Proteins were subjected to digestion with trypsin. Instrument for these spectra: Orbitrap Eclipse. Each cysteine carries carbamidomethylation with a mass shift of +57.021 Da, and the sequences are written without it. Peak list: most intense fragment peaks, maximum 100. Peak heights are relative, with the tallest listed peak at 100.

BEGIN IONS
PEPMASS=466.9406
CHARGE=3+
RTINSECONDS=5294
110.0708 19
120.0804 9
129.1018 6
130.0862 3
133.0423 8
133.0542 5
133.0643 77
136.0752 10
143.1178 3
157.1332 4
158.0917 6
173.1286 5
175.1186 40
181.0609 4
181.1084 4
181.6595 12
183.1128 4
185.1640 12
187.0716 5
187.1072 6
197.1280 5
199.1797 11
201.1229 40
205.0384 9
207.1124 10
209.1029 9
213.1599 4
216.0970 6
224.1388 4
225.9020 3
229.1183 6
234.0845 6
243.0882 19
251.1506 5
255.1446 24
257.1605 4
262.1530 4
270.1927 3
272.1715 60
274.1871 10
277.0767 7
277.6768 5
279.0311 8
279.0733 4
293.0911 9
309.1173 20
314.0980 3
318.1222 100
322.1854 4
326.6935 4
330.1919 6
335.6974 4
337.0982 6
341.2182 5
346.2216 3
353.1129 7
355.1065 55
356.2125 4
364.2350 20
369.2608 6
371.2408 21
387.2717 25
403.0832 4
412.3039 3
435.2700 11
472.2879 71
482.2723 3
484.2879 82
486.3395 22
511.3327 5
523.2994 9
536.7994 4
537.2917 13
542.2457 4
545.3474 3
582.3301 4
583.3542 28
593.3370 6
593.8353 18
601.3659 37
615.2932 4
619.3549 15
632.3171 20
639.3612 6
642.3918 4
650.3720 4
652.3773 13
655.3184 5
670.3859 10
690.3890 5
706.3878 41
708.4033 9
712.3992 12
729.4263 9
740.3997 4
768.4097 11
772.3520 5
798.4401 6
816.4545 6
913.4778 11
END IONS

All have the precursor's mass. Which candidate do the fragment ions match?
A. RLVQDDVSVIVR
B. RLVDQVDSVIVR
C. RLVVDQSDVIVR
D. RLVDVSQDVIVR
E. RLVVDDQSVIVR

Candidate D. Totals of matched b and y ions: 7 for A, 9 for B, 12 for C, 15 for D and 9 for E.

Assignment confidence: 99%
Identified fragments: 158.0917 y1-NH3; 175.1186 y1; 257.1605 y2-NH3; 270.1927 b2; 274.1871 y2; 326.6935 b6-H2O²⁺; 335.6974 b6²⁺; 356.2125 y6-H2O²⁺; 369.2608 b3; 387.2717 y3; 484.2879 b4; 486.3395 y4; 583.3542 b5; 601.3659 y5; 642.3918 a6; 652.3773 b6-H2O; 670.3859 b6; 712.3992 y6-NH3; 729.4263 y6; 798.4401 b7; 816.4545 y7; 913.4778 b8
Probably mixed in: LLHAFGECTVPR [z=3] - 272.1715 y2; 364.2350 b3; 371.2408 y3; 435.2700 b4; 472.2879 y4; 632.3171 y5; 639.3612 b6